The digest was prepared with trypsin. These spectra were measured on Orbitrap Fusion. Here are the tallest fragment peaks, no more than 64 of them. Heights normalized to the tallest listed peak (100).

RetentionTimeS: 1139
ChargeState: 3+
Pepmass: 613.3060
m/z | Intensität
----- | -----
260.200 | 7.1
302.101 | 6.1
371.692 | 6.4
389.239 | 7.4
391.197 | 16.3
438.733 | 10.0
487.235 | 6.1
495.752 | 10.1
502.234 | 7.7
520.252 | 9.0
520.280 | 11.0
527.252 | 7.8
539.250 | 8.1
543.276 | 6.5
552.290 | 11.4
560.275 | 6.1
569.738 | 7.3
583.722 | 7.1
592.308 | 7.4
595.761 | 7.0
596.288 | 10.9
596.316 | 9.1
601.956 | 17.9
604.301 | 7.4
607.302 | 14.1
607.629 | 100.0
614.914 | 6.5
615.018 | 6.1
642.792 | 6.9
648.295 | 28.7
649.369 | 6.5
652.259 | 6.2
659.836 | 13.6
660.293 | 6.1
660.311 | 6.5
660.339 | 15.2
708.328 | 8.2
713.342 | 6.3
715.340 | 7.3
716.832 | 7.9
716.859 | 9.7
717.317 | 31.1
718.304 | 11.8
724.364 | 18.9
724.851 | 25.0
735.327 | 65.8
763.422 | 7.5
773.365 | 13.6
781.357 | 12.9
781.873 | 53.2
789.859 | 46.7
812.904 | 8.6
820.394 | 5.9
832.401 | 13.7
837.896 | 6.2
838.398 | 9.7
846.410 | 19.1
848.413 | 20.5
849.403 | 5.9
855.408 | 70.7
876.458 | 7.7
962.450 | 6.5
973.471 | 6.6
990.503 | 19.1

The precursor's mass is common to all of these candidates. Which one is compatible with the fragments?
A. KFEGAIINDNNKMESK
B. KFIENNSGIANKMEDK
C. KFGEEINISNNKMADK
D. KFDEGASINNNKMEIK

D
Tally of matched b and y ions: 3 for A, 4 for B, 5 for C and 18 for D.

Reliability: 99%
Annotated peaks: y2 = 260.20; y3 = 389.24; b3 = 391.20; y7^2+ = 438.73; y8-NH3^2+ = 487.24; y8^2+ = 495.75; b4-H2O = 502.23; y4 = 520.28; y9^2+ = 552.29; parent-H2O^3+ = 607.30; parent-NH3^3+ = 607.63; b6 = 648.30; b13-NH3^2+ = 716.83; b7-H2O = 717.32; b7-NH3 = 718.30; y13^2+ = 724.36; b7 = 735.33; y14-NH3^2+ = 773.37; b14-NH3^2+ = 781.36; y14^2+ = 781.87; b14^2+ = 789.86; b15-NH3^2+ = 837.90; b15-NH3^2+ 13C = 838.40; b15^2+ = 846.41; b8 = 848.41; y15^2+ = 855.41; y7 = 876.46; b9 = 962.45; y8-NH3 = 973.47; y8 = 990.50